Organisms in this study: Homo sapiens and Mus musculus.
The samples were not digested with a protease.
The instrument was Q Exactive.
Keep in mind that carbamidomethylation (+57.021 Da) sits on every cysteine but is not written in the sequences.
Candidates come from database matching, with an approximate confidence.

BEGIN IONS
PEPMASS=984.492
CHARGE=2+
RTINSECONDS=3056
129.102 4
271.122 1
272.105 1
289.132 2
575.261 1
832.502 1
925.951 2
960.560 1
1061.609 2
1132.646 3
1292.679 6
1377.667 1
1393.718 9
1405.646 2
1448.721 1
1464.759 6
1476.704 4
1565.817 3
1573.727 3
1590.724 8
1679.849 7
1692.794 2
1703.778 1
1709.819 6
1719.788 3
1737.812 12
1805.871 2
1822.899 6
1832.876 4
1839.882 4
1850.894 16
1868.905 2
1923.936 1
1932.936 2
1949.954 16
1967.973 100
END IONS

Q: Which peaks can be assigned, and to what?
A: y7 832.502 | y8 960.560 | y9 1061.609 | y10 1132.646 | y11 1292.679 | y12 1393.718 | y13 1464.759 | y14 1565.817 | y15 1679.849 | y16 1839.882 | b2 289.132 | b5 575.261 | b13 1476.704 | b15 1737.812 | b16 1850.894 | b16^2 925.951 | b2-H2O 271.122 | b2-NH3 272.105 | b14-NH3 1573.727 | b15-H2O 1719.788 | b16-H2O 1832.876 | a13 1448.721 | a15 1709.819 | a16 1822.899 | prec 1967.973

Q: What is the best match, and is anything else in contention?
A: KCNTATCATQRLANFLV
Match confidence: confident